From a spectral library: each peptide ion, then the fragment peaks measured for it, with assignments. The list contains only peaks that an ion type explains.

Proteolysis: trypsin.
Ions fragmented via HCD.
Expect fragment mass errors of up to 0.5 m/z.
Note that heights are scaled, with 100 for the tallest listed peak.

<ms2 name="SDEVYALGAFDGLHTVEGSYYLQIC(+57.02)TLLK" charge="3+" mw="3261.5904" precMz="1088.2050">
<masses>174.99 187.09 203.00 242.10 260.13 314.11 332.10 413.07 431.07 474.23 634.28 635.26 647.15 665.13 747.39 748.35 858.42 988.41 1059.38 1151.61 1243.09 1300.01 1335.50 1458.60 1459.67 1587.76 1588.75</masses>
<heights>12 11 65 17 14 15 100 14 28 14 27 13 11 12 26 16 10 10 11 18 10 12 18 14 13 27 15</heights>
<annotation>"a2" "y3(2+)" "b2" "y2-H2O" "y2" "b3-H2O" "b3" "b4-H2O" "b4" "y4" "y5" "y5 13C" "b6-H2O" "b6" "y6" "y6 13C" "y7-NH3" "y8" "y28(3+)" "y9" "y22(2+)" "y23(2+)" "y24(2+)" "y12" "y12 13C" "y13" "y13 13C"</annotation>
</ms2>
Confidence: almost certain

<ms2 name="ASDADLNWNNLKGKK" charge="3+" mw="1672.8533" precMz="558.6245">
<masses>131.12 141.09 147.11 256.10 274.08 332.19 460.37 494.15 551.28 665.30 701.36 758.31 801.48 987.48 1101.59</masses>
<heights>65 36 69 49 43 27 35 25 35 33 19 20 55 73 100</heights>
<annotation>"a2" "b2-H2O" "y1" "b3-H2O" "b3" "y3" "y4" "b9(2+) or y8(2+)" "y9(2+) or b10(2+)" "y11(2+)" "y12(2+)" "y13(2+)" "y7" "y8 or b9" "y9"</annotation>
</ms2>
Confidence: almost certain